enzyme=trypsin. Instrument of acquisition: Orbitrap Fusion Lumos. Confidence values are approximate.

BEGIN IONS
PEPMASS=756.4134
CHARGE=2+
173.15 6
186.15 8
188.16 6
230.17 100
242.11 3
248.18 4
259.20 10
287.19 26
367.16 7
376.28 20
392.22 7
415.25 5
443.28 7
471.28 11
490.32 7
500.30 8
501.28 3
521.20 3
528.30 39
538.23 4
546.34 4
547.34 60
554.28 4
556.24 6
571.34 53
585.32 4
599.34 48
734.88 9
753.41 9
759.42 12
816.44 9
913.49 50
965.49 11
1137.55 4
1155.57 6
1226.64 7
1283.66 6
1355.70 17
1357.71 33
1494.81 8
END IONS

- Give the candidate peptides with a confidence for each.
  [+229.1629]-GPSGAPGPDGNK[+229.1629] [0.99]

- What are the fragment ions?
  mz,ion
376.28,y1
490.32,y2
547.34,y3
759.42,y5
816.44,y6
913.49,y7
287.19,b1
471.28,b3
528.30,b4
599.34,b5
753.41,b7
965.49,b9
259.20,a1
443.28,a3
500.30,a4
571.34,a5
242.11,int(PSG)
367.16,int(PGPD)
538.23,int(PGPDGN)
230.17,intact tag

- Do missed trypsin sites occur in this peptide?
  The peptide contains none.